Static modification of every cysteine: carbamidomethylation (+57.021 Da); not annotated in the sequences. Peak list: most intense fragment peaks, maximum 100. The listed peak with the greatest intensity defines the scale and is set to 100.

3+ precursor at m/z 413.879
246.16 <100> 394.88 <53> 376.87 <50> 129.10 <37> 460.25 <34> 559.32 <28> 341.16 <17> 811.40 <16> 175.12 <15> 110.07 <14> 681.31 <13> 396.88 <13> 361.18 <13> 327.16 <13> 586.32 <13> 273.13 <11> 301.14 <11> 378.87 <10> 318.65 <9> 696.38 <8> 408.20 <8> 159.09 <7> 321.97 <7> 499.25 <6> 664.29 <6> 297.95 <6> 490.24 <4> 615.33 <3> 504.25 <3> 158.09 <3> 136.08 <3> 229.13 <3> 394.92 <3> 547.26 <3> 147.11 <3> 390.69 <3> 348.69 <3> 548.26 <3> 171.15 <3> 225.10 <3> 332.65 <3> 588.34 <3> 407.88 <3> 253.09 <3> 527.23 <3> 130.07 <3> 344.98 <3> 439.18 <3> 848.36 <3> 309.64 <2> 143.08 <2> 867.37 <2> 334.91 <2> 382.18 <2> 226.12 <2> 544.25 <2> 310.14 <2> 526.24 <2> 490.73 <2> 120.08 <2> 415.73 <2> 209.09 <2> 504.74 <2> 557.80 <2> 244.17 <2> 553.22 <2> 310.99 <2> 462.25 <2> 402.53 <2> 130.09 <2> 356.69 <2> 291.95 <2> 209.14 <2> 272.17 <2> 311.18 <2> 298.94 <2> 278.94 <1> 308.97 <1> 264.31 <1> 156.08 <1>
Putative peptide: KNWN[+0.9840]HVVDAR [99%]
PTMs: deamidation on N4
Chemical formula: C54H82N18O16
Source protein: SIN3-HDAC complex-associated factor (SINHCAF, Q9NP50)
Location: 72-81
Protein's organism: Homo sapiens
Observed mass: 1238.615 Da
Residues the ladder does not order: K1-N2
Annotation: 110.07 imm(H), 158.09 y1-NH3, 159.09 imm(W), 175.12 y1, 225.10 internal-N[+0.9840]H-CO, 226.12 b2-NH3, 229.13 y2-NH3, 246.16 y2, 253.09 internal-N[+0.9840]H, 332.65 b5-NH3^2+, 341.16 b5^2+, 348.69 y6^2+, 361.18 y3, 382.18 b6-NH3^2+, 390.69 b6^2+, 407.88 prec-H2O^3+, 408.20 prec-NH3^3+, 460.25 y4, 490.24 y8-H2O^2+, 490.73 y8-NH3^2+, 499.25 y8^2+, 526.24 b4-H2O, 527.23 b4-NH3, 544.25 b4, 547.26 y9-H2O^2+, 553.22 internal-NWN[+0.9840]H, 559.32 y5, 681.31 b5, 696.38 y6, 811.40 y7

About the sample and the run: Source organism: Homo sapiens. The enzyme used for digestion was trypsin. Peptides were fragmented with HCD.